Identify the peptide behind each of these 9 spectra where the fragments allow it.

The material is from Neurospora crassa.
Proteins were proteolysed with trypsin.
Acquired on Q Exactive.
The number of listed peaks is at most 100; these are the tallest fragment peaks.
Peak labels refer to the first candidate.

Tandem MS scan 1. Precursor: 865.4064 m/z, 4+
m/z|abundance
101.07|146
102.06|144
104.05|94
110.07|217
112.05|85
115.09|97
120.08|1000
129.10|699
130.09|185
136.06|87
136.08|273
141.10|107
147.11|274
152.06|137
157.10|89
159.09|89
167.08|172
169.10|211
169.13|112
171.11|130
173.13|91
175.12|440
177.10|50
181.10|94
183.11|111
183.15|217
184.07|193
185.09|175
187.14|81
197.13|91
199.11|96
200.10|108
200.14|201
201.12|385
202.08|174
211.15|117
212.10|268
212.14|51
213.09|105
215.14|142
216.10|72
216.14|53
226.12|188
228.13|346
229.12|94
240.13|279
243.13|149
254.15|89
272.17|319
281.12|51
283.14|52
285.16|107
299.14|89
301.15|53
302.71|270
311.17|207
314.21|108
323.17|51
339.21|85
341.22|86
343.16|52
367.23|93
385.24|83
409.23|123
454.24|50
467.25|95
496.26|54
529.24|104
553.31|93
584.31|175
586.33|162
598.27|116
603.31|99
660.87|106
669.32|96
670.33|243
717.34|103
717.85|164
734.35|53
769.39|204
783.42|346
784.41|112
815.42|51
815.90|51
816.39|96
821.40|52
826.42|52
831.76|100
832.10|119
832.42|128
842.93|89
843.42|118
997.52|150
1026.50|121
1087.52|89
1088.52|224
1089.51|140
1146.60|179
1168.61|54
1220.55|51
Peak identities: {"F immonium": 120.08, "y1": 175.12, "internal IGG": 228.13, "y7": 783.42, "y6": 670.33, "H immonium": 110.07, "y15^2": 769.39, "Q immonium": 101.07, "a1": 102.06, "y3": 409.23, "y16^2 iso1": 843.42, "b5-18": 598.27, "y23^3": 784.41, "internal ILS": 314.21, "b4": 529.24, "y16^2": 842.93, "internal NPS": 299.14, "y4": 496.26, "y11": 1168.61, "internal PSSA": 343.16, "b7": 826.42, "y5-18^2": 283.14, "b12-98": 1220.55}
Assignment: ERQDSPIGGS[Phospho]PNPSSALFPSNAGNTILSSSPHR isolated at M+1 (confidence 40%) / ERQDS[Phospho]PIGGSPNPSSALFPSNAGNTILSSSPHR isolated at M+1 (confidence 30%) / ERQDSPIGGS[Phospho]PN[Deamidated]PSSALFPSNAGNTILSSSPHR (confidence 15%) / anything else (confidence 15%)

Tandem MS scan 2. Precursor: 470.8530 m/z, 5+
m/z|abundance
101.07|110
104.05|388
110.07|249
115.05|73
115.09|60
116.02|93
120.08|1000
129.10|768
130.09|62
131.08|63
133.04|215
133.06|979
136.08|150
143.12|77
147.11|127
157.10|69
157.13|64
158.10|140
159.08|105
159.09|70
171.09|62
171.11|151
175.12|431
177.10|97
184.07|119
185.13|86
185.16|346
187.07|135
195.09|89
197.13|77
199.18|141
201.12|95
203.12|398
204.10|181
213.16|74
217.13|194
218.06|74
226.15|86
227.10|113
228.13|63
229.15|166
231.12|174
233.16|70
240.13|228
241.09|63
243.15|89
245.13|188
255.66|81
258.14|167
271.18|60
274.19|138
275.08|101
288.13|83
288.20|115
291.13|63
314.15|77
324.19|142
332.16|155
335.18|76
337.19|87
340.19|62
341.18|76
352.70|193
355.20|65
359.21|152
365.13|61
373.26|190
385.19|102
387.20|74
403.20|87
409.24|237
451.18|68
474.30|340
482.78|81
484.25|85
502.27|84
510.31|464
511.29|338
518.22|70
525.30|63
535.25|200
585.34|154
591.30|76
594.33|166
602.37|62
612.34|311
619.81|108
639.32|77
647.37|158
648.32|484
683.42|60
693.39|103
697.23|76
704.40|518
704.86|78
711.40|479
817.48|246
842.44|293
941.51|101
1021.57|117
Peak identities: {"F immonium": 120.08, "y6": 704.40, "y12^2": 648.32, "b7": 711.40, "y4": 510.31, "y1": 175.12, "internal VM-28": 203.12, "M immonium": 104.05, "internal VI-28": 185.16, "y9^2": 511.29, "b6": 612.34, "b8": 842.44, "H immonium": 110.07, "y7": 817.48, "y7^2": 409.24, "internal LGS-18": 240.13, "C(cam) immonium": 133.04, "y6^2": 352.70, "y3": 373.26, "internal VM": 231.12, "internal LGS": 258.14, "b6-18": 594.33, "y5": 647.37, "internal LG": 171.11, "y5^2": 324.19, "y2": 274.19, "y9": 1021.57, "internal PE": 227.10, "y11^2": 619.81, "b7-18": 693.39, "internal GGC[Carbamidomethyl]": 275.08, "b9": 941.51, "internal GH": 195.09, "b3-18": 337.19, "b2": 226.15, "y4^2": 255.66, "y8^2": 482.78, "y13^2": 704.86, "internal LG-28": 143.12, "y10^2": 591.30, "internal GC[Carbamidomethyl]": 218.06, "internal VI": 213.16, "internal GG": 115.05, "b3": 355.20, "b5": 525.30, "internal IGG": 228.13, "internal PEL": 340.19, "internal C[Carbamidomethyl]GF": 365.13}
Assignment: KPELGSVMVIGGC[Carbamidomethyl]GFLGHHVVR isolated at M+1 (confidence 99%)
Elemental formula: C104H169N31O27S2
Explained intensity: 59%
Bonds covered: 19 of 21

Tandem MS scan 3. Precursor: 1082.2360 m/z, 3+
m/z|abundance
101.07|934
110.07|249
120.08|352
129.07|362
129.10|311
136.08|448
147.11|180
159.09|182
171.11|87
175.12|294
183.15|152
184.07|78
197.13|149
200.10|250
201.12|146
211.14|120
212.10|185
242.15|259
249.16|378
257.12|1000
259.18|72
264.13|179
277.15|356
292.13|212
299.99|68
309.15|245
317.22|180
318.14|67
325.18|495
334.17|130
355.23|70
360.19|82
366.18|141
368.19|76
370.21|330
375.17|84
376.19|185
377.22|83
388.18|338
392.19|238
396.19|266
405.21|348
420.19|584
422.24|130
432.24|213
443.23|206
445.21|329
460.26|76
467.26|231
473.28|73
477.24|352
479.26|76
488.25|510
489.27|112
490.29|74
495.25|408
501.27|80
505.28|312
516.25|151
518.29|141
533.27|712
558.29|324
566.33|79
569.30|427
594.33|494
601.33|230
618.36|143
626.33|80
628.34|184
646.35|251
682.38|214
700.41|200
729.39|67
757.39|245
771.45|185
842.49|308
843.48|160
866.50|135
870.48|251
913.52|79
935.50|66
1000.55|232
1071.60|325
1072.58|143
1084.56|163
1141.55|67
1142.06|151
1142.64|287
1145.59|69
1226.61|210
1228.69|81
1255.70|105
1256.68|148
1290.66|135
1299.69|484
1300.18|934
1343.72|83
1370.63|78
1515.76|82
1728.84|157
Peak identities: {"b3": 257.12, "a2": 101.07, "y25^2": 1300.18, "b5": 533.27, "b4": 420.19, "Y immonium": 136.08, "y5": 569.30, "b2": 129.07, "internal QYL": 405.21, "a5": 505.28, "y1-18": 129.10, "b6": 646.35, "H immonium": 110.07, "a4": 392.19, "y6": 682.38, "y4": 432.24, "b6-18": 628.34, "y3": 317.22, "y1": 147.11, "b5-17": 516.25, "a6": 618.36, "internal QYLL": 518.29, "internal LHD": 366.18, "y8": 866.50, "internal YLG": 334.17, "y12": 1343.72, "y14": 1515.76, "y11": 1228.69, "internal ILHD": 479.26, "y22^2": 1145.59}
Assignment: GAQYLLPPN[Deamidated]SVVYLGGVGDDKYAAILHDAVK (confidence 50%) / GAQYLLPPNSVVYLGGVGDDKYAAILHDAVK isolated at M+1 (confidence 40%)

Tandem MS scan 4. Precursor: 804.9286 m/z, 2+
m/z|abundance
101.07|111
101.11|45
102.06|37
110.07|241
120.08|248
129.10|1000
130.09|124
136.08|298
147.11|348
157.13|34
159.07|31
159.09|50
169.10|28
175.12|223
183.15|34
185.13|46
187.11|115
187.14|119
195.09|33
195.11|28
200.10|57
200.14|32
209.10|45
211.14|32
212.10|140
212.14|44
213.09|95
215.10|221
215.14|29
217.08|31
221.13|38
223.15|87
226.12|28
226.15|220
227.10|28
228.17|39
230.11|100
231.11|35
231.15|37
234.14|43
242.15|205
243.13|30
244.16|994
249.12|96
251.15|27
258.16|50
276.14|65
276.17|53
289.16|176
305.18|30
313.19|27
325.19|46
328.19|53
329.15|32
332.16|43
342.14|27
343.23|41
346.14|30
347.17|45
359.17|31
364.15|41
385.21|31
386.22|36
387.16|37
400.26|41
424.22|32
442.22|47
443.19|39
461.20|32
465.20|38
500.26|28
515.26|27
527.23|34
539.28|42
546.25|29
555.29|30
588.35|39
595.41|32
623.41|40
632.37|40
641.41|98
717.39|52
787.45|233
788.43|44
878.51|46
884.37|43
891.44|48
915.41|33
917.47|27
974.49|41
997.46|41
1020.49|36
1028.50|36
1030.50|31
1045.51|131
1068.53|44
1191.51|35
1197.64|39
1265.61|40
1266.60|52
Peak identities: {"y1-18": 129.10, "y2": 244.16, "y1": 147.11, "Y immonium": 136.08, "F immonium": 120.08, "y2-18": 226.15, "b10": 1045.51, "y1-17": 130.09, "Q immonium": 101.07, "b2": 276.17, "b6": 717.39, "b2-18": 258.16, "y9": 891.44, "internal QALE": 442.22, "internal FQA": 347.17, "a1": 101.11, "b7": 788.43, "y4": 400.26, "y3": 343.23, "b9": 974.49, "b12": 1265.61, "b5": 588.35, "E immonium": 102.06, "b3-18": 386.22, "b10-17": 1028.50, "y10": 1020.49, "internal ALEA": 385.21, "b8": 917.47, "internal QAL": 313.19}
Assignment: KFQALEAEGAYGVPK isolated at M+1 (confidence 99%)
Elemental formula: C74H114N18O22
Explained intensity: 50%
Bonds covered: 11 of 14

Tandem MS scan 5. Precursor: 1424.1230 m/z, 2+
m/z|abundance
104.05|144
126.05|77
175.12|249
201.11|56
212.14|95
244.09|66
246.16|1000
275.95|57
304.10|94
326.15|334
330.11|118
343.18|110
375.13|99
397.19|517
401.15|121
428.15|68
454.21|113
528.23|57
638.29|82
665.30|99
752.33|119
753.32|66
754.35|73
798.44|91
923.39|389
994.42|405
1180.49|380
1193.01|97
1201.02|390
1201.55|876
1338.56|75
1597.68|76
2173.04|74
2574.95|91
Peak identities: {"y2": 246.16, "internal APPM": 397.19, "y9": 994.42, "y8": 923.39, "y10": 1180.49, "internal PPM": 326.15, "y1": 175.12, "M immonium": 104.05, "y6": 752.33, "internal PPMAG": 454.21, "y3-18": 343.18, "b4": 375.13, "b3": 304.10, "y5": 638.29, "y12": 1338.56, "b5-18": 428.15, "internal GDA": 244.09, "b8-18": 753.32}
Assignment: MGDAAPPMAGPNGLNNSAWAGNNNYDAR isolated at M+1 (confidence 65%) / MGDAAPPMAGPN[Deamidated]GLNNSAWAGNNNYDAR (confidence 20%) / anything else (confidence 15%)

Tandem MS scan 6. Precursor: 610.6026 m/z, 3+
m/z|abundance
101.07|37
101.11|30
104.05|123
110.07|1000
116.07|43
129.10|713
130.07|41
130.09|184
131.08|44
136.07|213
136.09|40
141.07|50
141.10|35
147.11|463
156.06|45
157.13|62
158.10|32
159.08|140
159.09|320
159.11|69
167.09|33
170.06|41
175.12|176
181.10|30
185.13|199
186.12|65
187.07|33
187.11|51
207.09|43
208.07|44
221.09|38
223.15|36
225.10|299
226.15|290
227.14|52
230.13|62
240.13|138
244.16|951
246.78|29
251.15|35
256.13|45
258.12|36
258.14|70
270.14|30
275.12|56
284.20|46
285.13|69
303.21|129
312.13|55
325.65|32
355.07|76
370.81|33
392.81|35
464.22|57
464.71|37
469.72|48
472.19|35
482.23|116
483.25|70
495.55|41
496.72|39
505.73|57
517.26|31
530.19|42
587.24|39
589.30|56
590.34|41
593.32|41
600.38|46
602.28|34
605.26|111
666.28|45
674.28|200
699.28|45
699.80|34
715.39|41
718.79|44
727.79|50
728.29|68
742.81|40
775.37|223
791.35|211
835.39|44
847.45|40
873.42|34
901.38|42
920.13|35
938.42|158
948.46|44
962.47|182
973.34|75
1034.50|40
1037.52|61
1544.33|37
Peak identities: {"H immonium": 110.07, "y2": 244.16, "y1-18": 129.10, "y1": 147.11, "internal SH": 225.10, "y2-18": 226.15, "y9": 791.35, "y15^2": 674.28, "y1-17": 130.09, "b2": 159.08, "b3-18": 240.13, "M immonium": 104.05, "b5": 482.23, "b14^2": 605.26, "b3": 258.14, "b6^2": 285.13, "internal SV-28": 159.11, "b5-18": 464.22, "internal SHS": 312.13, "y2-17": 227.14, "internal SV": 187.11, "b17^2": 727.79, "b2-18": 141.07, "b16^2": 699.28, "b17-18^2": 718.79, "a2": 131.08, "internal SH-18": 207.09, "b10": 901.38, "y16^2": 742.81, "y13^2": 587.24, "y10^2": 464.71, "K immonium": 101.11}
Assignment: ASVSHSSMGGHGGGMGGMPK isolated at M+1 (confidence 99%)
Elemental formula: C72H117N25O25S3
Explained intensity: 60%
Bonds covered: 13 of 19

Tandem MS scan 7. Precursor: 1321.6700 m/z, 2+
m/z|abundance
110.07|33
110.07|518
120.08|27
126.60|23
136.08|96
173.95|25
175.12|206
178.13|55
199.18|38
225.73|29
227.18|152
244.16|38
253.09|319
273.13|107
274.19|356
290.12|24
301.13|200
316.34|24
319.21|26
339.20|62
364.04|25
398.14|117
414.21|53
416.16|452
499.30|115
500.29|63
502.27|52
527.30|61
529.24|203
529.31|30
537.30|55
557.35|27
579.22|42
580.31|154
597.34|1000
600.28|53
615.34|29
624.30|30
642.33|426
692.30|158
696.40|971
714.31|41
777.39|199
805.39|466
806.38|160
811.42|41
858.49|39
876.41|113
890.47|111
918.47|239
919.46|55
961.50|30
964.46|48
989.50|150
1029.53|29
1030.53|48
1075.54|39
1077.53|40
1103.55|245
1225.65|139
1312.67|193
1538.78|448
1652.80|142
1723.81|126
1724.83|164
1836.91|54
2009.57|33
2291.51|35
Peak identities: {"y5": 597.34, "y6": 696.40, "H immonium": 110.07, "b6": 805.39, "internal YHD": 416.16, "y14": 1538.78, "b5": 642.33, "y2": 274.19, "internal HD": 253.09, "b9": 1103.55, "b7": 918.47, "y1": 175.12, "internal LYHD": 529.24, "internal YH": 301.13, "a6": 777.39, "y12": 1312.67, "y5-17": 580.31, "b2": 227.18, "b8": 989.50, "y11": 1225.65, "a4": 499.30, "internal YH-28": 273.13, "Y immonium": 136.08, "y4": 500.29, "b4": 527.30, "internal LYH": 414.21, "y9 iso1": 1030.53, "b17-18^2": 964.46, "internal YHDY": 579.22, "y7": 811.42, "a2": 199.18, "y9": 1029.53, "F immonium": 120.08}
Assignment: LLYHDYLANPESPVFADVPPEVR isolated at M+1 (confidence 98%)
Elemental formula: C123H181N29O36
Explained intensity: 79%
Bonds covered: 16 of 22

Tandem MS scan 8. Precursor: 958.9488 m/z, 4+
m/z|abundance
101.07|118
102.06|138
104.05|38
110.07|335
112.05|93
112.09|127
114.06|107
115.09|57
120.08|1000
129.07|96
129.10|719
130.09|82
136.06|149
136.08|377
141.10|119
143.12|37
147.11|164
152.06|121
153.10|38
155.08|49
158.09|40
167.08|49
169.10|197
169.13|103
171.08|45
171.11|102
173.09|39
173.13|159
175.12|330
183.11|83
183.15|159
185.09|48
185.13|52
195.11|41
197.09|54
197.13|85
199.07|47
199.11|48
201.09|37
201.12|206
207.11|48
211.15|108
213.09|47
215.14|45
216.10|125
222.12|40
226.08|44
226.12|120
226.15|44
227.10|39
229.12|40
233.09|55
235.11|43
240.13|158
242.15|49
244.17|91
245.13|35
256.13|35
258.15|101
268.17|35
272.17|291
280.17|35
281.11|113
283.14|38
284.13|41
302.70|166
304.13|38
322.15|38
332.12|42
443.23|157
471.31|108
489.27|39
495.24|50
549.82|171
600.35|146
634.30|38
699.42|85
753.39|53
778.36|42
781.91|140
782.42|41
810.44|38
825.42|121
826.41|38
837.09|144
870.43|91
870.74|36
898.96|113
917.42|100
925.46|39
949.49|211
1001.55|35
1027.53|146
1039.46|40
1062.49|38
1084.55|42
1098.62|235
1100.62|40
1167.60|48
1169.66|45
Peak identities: {"F immonium": 120.08, "y1-18": 129.10, "H immonium": 110.07, "y19^2": 949.49, "y1": 147.11, "internal GVT-18": 240.13, "y21^2": 1027.53, "y16^2": 781.91, "R-17 immonium": 112.09, "internal SGA": 216.10, "y17^2": 825.42, "internal PGA": 226.12, "y18^2": 898.96, "internal GVT": 258.15, "y1-17": 130.09, "y15^2": 753.39, "y5": 495.24, "internal GAL": 242.15, "y11": 1167.60, "internal GPGA": 283.14}
Assignment: SSS[Phospho]FDFGRPGSSASSGALGVTFSGPGALPRPNHASSSSK isolated at M+1 (confidence 10%) / SS[Phospho]SFDFGRPGSSASSGALGVTFSGPGALPRPNHASSSSK isolated at M+1 (confidence 10%) / S[Phospho]SSFDFGRPGSSASSGALGVTFSGPGALPRPNHASSSSK isolated at M+1 (confidence 10%) / SSSFDFGRPGS[Phospho]SASSGALGVTFSGPGALPRPNHASSSSK isolated at M+1 (confidence 10%) / anything else (confidence 60%)

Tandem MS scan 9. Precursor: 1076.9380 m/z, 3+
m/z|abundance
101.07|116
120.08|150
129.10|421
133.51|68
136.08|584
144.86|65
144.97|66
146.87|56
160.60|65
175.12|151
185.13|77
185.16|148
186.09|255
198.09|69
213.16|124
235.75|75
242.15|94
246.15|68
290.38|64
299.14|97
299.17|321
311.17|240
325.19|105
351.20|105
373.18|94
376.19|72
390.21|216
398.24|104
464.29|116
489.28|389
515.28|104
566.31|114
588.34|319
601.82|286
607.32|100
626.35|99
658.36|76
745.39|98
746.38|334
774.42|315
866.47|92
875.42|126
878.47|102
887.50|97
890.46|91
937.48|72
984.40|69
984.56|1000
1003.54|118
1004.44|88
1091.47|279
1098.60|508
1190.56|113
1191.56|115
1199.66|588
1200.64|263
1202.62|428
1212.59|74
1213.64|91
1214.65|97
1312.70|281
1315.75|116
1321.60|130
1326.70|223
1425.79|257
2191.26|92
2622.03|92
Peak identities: {"y8": 984.56, "y10": 1199.66, "y9": 1098.60, "b12": 1202.62, "y4": 489.28, "y5": 588.34, "y6": 774.42, "b12^2": 601.82, "y11": 1312.70, "b15-18": 1425.79, "y3": 390.21, "y1": 175.12, "internal VI-28": 185.16, "internal VI": 213.16, "b9": 1003.54, "b13": 1315.75, "b11^2": 566.31, "internal NPI": 325.19, "y7": 887.50, "y3-17": 373.18, "internal IAG": 242.15, "b8": 890.46, "internal IA": 185.13, "b13^2": 658.36}
Assignment: KLTTVESMIAGAIAGSATVILTNPIWVVNTR isolated at M+2 (confidence 90%)
Elemental formula: C144H244N38O43S
Explained intensity: 50%
Bonds covered: 15 of 30